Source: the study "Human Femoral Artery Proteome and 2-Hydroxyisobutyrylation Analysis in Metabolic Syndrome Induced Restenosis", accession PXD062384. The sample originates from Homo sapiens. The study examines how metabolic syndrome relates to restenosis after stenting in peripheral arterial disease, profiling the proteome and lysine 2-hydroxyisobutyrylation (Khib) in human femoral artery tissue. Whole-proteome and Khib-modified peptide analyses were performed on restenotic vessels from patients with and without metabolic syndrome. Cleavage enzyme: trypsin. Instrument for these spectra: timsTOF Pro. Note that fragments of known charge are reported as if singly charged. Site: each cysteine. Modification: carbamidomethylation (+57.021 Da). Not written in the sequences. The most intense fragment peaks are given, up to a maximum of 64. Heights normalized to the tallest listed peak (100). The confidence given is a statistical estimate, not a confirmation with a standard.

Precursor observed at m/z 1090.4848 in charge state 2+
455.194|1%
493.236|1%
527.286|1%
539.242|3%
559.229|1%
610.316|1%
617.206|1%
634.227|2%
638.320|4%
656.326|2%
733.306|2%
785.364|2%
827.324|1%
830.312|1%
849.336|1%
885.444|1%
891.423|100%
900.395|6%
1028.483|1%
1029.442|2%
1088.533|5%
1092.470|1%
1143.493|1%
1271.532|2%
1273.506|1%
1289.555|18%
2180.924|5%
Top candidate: TEKEEVGEEEESTRGEGER - tentative, 55%
Precursor neutral mass: 2178.955 Da
Assigned peaks:
891.42,y8
1289.56,b11
1271.53,b11-H2O